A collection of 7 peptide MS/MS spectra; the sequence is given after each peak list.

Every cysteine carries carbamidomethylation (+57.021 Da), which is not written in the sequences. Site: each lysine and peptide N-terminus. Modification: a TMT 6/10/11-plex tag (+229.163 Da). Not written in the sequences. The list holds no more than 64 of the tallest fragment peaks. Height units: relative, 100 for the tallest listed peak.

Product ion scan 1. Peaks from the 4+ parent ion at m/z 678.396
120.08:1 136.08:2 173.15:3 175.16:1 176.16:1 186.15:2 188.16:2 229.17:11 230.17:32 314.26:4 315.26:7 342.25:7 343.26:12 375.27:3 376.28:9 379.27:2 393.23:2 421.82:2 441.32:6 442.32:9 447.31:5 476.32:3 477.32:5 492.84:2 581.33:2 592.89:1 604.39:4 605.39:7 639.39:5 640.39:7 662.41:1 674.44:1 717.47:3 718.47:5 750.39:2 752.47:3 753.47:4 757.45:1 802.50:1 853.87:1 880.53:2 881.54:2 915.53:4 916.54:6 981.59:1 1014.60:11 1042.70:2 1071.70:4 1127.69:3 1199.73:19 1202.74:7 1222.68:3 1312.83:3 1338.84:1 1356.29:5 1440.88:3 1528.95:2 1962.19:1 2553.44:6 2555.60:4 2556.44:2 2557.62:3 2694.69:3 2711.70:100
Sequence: YIEDKDVFQKFYAK
ID confidence: very likely
What each peak is:
120.08 1 imm. F
136.08 2 imm. Y
173.15 3 ?
175.16 1 ?
176.16 1 ?
186.15 2 ?
188.16 2 ?
229.17 11 ?
230.17 32 intact tag
314.26 4 ?
315.26 7 ?
342.25 7 ?
343.26 12 ?
375.27 3 ?
376.28 9 y1
379.27 2 ?
393.23 2 b1
421.82 2 ?
441.32 6 ?
442.32 9 ?
447.31 5 y2
476.32 3 ?
477.32 5 ?
492.84 2 ?
581.33 2 ?
592.89 1 ?
604.39 4 ?
605.39 7 ?
639.39 5 ?
640.39 7 ?
662.41 1 ?
674.44 1 ?
717.47 3 ?
718.47 5 ?
750.39 2 b4
752.47 3 ?
753.47 4 ?
757.45 1 y4
802.50 1 ?
853.87 1 ?
880.53 2 ?
881.54 2 ?
915.53 4 ?
916.54 6 ?
981.59 1 ?
1014.60 11 ?
1042.70 2 ?
1071.70 4 ?
1127.69 3 ?
1199.73 19 ?
1202.74 7 ?
1222.68 3 b6
1312.83 3 ?
1338.84 1 ?
1356.29 5 ?
1440.88 3 ?
1528.95 2 ?
1962.19 1 ?
2553.44 6 ?
2555.60 4 ?
2556.44 2 ?
2557.62 3 ?
2694.69 3 ?
2711.70 100 ?

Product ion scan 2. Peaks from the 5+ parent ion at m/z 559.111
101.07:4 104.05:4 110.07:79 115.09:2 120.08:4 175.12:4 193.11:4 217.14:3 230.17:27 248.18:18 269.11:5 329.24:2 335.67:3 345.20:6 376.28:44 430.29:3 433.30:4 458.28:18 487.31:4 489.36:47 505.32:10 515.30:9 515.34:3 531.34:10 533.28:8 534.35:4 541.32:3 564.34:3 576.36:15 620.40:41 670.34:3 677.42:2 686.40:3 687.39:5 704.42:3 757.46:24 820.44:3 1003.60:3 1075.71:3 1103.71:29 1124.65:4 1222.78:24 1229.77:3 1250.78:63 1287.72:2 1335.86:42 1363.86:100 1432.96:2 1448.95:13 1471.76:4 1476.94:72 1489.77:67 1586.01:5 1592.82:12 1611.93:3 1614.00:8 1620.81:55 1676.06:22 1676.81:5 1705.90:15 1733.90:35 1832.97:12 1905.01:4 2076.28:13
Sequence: STDHPKYSDMIVAAIQAEK
ID confidence: near certain
What each peak is:
101.07 4 imm. Q
104.05 4 imm. M
110.07 79 imm. H
115.09 2 ?
120.08 4 ?
175.12 4 ?
193.11 4 ?
217.14 3 ?
230.17 27 intact tag
248.18 18 ?
269.11 5 ?
329.24 2 ?
335.67 3 b4(2+)
345.20 6 ?
376.28 44 y1
430.29 3 ?
433.30 4 ?
458.28 18 ?
487.31 4 y2-H2O
489.36 47 ?
505.32 10 y2
515.30 9 ?
515.34 3 ?
531.34 10 ?
533.28 8 b3
534.35 4 ?
541.32 3 ?
564.34 3 ?
576.36 15 y3
620.40 41 ?
670.34 3 b4
677.42 2 ?
686.40 3 y4-H2O
687.39 5 y4-NH3
704.42 3 y4
757.46 24 ?
820.44 3 PKYSD internal
1003.60 3 ?
1075.71 3 ?
1103.71 29 ?
1124.65 4 b6
1222.78 24 ?
1229.77 3 ?
1250.78 63 ?
1287.72 2 b7
1335.86 42 ?
1363.86 100 ?
1432.96 2 ?
1448.95 13 ?
1471.76 4 b9-H2O
1476.94 72 ?
1489.77 67 b9
1586.01 5 ?
1592.82 12 a10
1611.93 3 ?
1614.00 8 ?
1620.81 55 b10
1676.06 22 ?
1676.81 5 ?
1705.90 15 a11
1733.90 35 b11
1832.97 12 b12
1905.01 4 ?
2076.28 13 ?

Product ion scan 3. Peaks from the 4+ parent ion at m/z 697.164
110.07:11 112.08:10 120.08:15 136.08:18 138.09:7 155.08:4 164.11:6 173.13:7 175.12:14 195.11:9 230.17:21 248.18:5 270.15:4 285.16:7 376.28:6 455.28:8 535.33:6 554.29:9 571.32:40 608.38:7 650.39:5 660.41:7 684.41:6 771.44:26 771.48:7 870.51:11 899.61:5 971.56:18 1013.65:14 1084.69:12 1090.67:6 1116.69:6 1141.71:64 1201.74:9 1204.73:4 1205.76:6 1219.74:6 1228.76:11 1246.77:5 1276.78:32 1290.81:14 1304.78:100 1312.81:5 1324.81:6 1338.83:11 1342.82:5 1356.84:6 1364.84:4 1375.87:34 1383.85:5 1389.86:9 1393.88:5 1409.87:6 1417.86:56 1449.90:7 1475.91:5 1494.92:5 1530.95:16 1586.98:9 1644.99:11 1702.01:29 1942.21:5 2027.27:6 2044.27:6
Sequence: QKALNAGYILNGLTVSIPGLER
ID confidence: near certain
What each peak is:
110.07 11 ?
112.08 10 ?
120.08 15 ?
136.08 18 imm. Y
138.09 7 ?
155.08 4 PG internal
164.11 6 ?
173.13 7 ?
175.12 14 y1
195.11 9 ?
230.17 21 intact tag
248.18 5 ?
270.15 4 ?
285.16 7 LNG internal
376.28 6 ?
455.28 8 ?
535.33 6 ?
554.29 9 y5-NH3
571.32 40 y5
608.38 7 ?
650.39 5 ?
660.41 7 ?
684.41 6 y6
771.44 26 y7
771.48 7 ?
870.51 11 y8
899.61 5 b4
971.56 18 y9
1013.65 14 b5
1084.69 12 b6
1090.67 6 ?
1116.69 6 ?
1141.71 64 b7
1201.74 9 ?
1204.73 4 ?
1205.76 6 ?
1219.74 6 ?
1228.76 11 ?
1246.77 5 ?
1276.78 32 a8
1290.81 14 ?
1304.78 100 b8
1312.81 5 ?
1324.81 6 ?
1338.83 11 ?
1342.82 5 ?
1356.84 6 ?
1364.84 4 ?
1375.87 34 ?
1383.85 5 ?
1389.86 9 a9
1393.88 5 ?
1409.87 6 ?
1417.86 56 b9
1449.90 7 ?
1475.91 5 ?
1494.92 5 ?
1530.95 16 b10
1586.98 9 ?
1644.99 11 b11
1702.01 29 b12
1942.21 5 ?
2027.27 6 ?
2044.27 6 ?

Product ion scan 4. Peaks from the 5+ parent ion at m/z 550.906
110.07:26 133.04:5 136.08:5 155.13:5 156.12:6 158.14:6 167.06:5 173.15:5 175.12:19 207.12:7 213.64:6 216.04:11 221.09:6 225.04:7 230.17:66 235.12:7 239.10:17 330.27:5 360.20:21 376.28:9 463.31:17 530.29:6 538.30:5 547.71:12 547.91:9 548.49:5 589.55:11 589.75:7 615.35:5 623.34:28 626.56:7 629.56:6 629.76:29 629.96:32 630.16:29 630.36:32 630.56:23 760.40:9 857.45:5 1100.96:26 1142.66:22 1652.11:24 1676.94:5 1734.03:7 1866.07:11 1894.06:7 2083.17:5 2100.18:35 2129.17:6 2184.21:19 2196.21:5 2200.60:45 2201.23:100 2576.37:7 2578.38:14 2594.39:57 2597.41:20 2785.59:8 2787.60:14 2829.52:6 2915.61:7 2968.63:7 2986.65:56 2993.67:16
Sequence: SHTETKPHKCPHCSK
ID confidence: very likely
What each peak is:
110.07 26 imm. H
133.04 5 imm. C(cam)
136.08 5 ?
155.13 5 ?
156.12 6 ?
158.14 6 ?
167.06 5 ?
173.15 5 ?
175.12 19 ?
207.12 7 ?
213.64 6 ?
216.04 11 ?
221.09 6 ?
225.04 7 ?
230.17 66 intact tag
235.12 7 ?
239.10 17 ?
330.27 5 ?
360.20 21 ?
376.28 9 y1
463.31 17 y2
530.29 6 ?
538.30 5 ?
547.71 12 ?
547.91 9 ?
548.49 5 ?
589.55 11 ?
589.75 7 ?
615.35 5 ?
623.34 28 y3
626.56 7 ?
629.56 6 ?
629.76 29 ?
629.96 32 ?
630.16 29 ?
630.36 32 ?
630.56 23 ?
760.40 9 y4
857.45 5 y5
1100.96 26 ?
1142.66 22 b6
1652.11 24 ?
1676.94 5 ?
1734.03 7 b9
1866.07 11 a10
1894.06 7 b10
2083.17 5 ?
2100.18 35 ?
2129.17 6 ?
2184.21 19 ?
2196.21 5 y12
2200.60 45 ?
2201.23 100 ?
2576.37 7 ?
2578.38 14 ?
2594.39 57 ?
2597.41 20 ?
2785.59 8 ?
2787.60 14 ?
2829.52 6 ?
2915.61 7 ?
2968.63 7 ?
2986.65 56 ?
2993.67 16 ?

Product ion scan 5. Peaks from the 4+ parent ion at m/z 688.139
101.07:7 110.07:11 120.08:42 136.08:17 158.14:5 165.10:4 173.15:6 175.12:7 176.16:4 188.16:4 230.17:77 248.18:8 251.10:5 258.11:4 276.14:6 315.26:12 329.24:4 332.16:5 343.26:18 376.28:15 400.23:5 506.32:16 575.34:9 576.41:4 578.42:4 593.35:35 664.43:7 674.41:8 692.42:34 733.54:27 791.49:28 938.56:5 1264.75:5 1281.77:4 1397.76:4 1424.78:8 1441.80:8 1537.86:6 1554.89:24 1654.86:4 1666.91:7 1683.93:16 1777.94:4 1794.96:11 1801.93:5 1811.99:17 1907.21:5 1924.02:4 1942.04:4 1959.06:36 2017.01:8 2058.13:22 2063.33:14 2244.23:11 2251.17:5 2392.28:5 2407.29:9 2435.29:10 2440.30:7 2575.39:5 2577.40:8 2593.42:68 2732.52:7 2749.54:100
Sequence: LYSVVFQEICNRYDKK
ID confidence: near certain
What each peak is:
101.07 7 imm. Q
110.07 11 ?
120.08 42 imm. F
136.08 17 imm. Y
158.14 5 ?
165.10 4 ?
173.15 6 ?
175.12 7 ?
176.16 4 ?
188.16 4 ?
230.17 77 intact tag
248.18 8 ?
251.10 5 YS internal
258.11 4 QE internal
276.14 6 FQ internal
315.26 12 a1
329.24 4 ?
332.16 5 ?
343.26 18 b1
376.28 15 y1
400.23 5 ?
506.32 16 b2
575.34 9 b3-H2O
576.41 4 ?
578.42 4 ?
593.35 35 b3
664.43 7 a4
674.41 8 b4-H2O
692.42 34 b4
733.54 27 y2
791.49 28 b5
938.56 5 b6
1264.75 5 y6-NH3
1281.77 4 y6
1397.76 4 ?
1424.78 8 y7-NH3
1441.80 8 y7
1537.86 6 y8-NH3
1554.89 24 y8
1654.86 4 ?
1666.91 7 y9-NH3
1683.93 16 y9
1777.94 4 ?
1794.96 11 y10-NH3
1801.93 5 ?
1811.99 17 y10
1907.21 5 ?
1924.02 4 ?
1942.04 4 y11-NH3
1959.06 36 y11
2017.01 8 b14
2058.13 22 y12
2063.33 14 ?
2244.23 11 y14
2251.17 5 ?
2392.28 5 ?
2407.29 9 y15
2435.29 10 ?
2440.30 7 ?
2575.39 5 ?
2577.40 8 ?
2593.42 68 ?
2732.52 7 ?
2749.54 100 precursor

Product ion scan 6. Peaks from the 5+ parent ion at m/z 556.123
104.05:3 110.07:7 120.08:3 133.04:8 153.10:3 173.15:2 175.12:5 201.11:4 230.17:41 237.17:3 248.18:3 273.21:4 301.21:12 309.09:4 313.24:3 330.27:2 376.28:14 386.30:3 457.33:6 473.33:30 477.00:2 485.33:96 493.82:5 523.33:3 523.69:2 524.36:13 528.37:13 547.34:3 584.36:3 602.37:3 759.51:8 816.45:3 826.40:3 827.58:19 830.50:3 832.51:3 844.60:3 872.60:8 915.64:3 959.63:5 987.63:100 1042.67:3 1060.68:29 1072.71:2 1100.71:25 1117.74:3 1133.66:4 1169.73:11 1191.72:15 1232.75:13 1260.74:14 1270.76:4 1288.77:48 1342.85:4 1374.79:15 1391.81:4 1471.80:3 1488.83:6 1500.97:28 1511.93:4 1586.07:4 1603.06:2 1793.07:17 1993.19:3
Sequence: AKTIDLCNNPMTKEPK
ID confidence: near certain
What each peak is:
104.05 3 imm. M
110.07 7 ?
120.08 3 ?
133.04 8 imm. C(cam)
153.10 3 ?
173.15 2 ?
175.12 5 ?
201.11 4 ?
230.17 41 intact tag
237.17 3 y2(2+)
248.18 3 ?
273.21 4 a1
301.21 12 b1
309.09 4 ?
313.24 3 ?
330.27 2 ?
376.28 14 y1
386.30 3 ?
457.33 6 ?
473.33 30 y2
477.00 2 ?
485.33 96 ?
493.82 5 ?
523.33 3 ?
523.69 2 ?
524.36 13 ?
528.37 13 ?
547.34 3 ?
584.36 3 y3-H2O
602.37 3 y3
759.51 8 b3
816.45 3 PMTKE internal
826.40 3 ?
827.58 19 ?
830.50 3 ?
832.51 3 ?
844.60 3 a4
872.60 8 b4
915.64 3 ?
959.63 5 y4
987.63 100 b5
1042.67 3 y5-H2O
1060.68 29 y5
1072.71 2 a6
1100.71 25 b6
1117.74 3 ?
1133.66 4 ?
1169.73 11 ?
1191.72 15 y6
1232.75 13 a7
1260.74 14 b7
1270.76 4 y7-H2O
1288.77 48 y7
1342.85 4 ?
1374.79 15 b8
1391.81 4 ?
1471.80 3 b9-NH3
1488.83 6 b9
1500.97 28 ?
1511.93 4 ?
1586.07 4 ?
1603.06 2 ?
1793.07 17 ?
1993.19 3 ?

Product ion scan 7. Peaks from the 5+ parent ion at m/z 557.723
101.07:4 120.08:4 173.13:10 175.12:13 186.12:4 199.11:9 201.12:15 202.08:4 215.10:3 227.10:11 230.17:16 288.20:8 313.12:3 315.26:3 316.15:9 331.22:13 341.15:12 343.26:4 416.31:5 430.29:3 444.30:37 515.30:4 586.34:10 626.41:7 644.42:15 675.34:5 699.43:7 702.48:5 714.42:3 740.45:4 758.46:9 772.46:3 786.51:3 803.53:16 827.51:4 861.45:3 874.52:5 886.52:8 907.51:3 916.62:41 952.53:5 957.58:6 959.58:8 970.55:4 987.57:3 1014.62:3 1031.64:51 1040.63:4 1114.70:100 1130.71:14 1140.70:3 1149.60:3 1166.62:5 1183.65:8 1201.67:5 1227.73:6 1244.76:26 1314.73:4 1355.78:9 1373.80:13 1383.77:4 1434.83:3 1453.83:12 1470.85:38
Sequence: TILSNQTVDIPENVDITLKGR
ID confidence: near certain
What each peak is:
101.07 4 imm. Q
120.08 4 ?
173.13 10 LS-CO internal
175.12 13 y1
186.12 4 ?
199.11 9 PE-CO internal
201.12 15 LS internal
202.08 4 SN internal
215.10 3 VD internal
227.10 11 PE internal
230.17 16 intact tag
288.20 8 ?
313.12 3 ?
315.26 3 ?
316.15 9 TVD internal
331.22 13 b1
341.15 12 PEN internal
343.26 4 ?
416.31 5 a2
430.29 3 ?
444.30 37 b2
515.30 4 ?
586.34 10 ?
626.41 7 b4-H2O
644.42 15 b4
675.34 5 ?
699.43 7 ?
702.48 5 y4
714.42 3 ?
740.45 4 b5-H2O
758.46 9 b5
772.46 3 ?
786.51 3 y5-NH3
803.53 16 y5
827.51 4 ?
861.45 3 ?
874.52 5 ?
886.52 8 b6
907.51 3 ?
916.62 41 y6
952.53 5 ?
957.58 6 ?
959.58 8 ?
970.55 4 b7-NH3
987.57 3 b7
1014.62 3 y7-NH3
1031.64 51 y7
1040.63 4 ?
1114.70 100 ?
1130.71 14 y8
1140.70 3 ?
1149.60 3 ?
1166.62 5 ?
1183.65 8 b9-H2O
1201.67 5 b9
1227.73 6 y9-NH3
1244.76 26 y9
1314.73 4 ?
1355.78 9 y10-H2O
1373.80 13 y10
1383.77 4 ?
1434.83 3 ?
1453.83 12 y11-NH3
1470.85 38 y11

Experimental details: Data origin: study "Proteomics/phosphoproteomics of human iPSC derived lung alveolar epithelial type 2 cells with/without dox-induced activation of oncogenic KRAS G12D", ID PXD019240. The specimen is from Homo sapiens. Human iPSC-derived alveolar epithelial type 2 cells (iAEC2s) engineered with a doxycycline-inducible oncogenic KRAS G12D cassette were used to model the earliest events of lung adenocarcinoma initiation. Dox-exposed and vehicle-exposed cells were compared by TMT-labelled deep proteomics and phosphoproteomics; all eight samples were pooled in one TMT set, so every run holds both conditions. The proteins were cleaved with trypsin. The instrument was Q Exactive HF-X. Fragment m/z values are singly charged equivalents where a charge could be assigned, and as recorded otherwise.